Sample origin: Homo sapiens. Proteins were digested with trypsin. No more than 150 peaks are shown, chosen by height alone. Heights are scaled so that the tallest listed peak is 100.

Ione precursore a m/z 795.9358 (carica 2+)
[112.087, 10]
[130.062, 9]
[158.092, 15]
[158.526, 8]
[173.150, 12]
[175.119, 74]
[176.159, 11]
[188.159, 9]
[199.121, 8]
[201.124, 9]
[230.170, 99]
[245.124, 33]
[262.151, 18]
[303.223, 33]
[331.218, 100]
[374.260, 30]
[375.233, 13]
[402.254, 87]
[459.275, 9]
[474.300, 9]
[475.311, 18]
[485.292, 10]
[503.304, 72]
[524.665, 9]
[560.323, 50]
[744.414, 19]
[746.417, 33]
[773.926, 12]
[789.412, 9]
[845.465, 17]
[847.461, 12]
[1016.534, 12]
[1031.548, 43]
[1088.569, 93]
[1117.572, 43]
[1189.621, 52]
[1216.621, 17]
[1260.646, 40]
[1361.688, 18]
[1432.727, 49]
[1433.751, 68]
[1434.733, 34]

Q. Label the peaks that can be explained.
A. 175.12: y1; 262.15: y2; 375.23: y3; 474.30: y4; 746.42: y8; 847.46: y9; 1031.55: y11; 1088.57: y12; 1189.62: y13; 1260.65: y14; 331.22: b1; 402.25: b2; 503.30: b3; 560.32: b4; 744.41: b6; 845.47: b7; 1016.53: b10; 1117.57: b11; 1216.62: b12; 158.09: y1-17; 245.12: y2-17; 485.29: b3-18; 303.22: a1; 374.26: a2; 475.31: a3; 201.12: int. TV; 112.09: immonium R-17; 230.17: intact tag

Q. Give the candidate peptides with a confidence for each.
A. [TMT6plex]-TATGPSTGGGTVISR [0.99]

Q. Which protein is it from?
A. Zinc finger protein 687 (ZNF687, Q8N1G0), residues 478 to 492.

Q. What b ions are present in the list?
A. b1, b2, b3, b4, b6, b7, b10, b11 and b12.

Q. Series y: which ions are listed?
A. y1, y2, y3, y4, y8, y9, y11, y12, y13 and y14.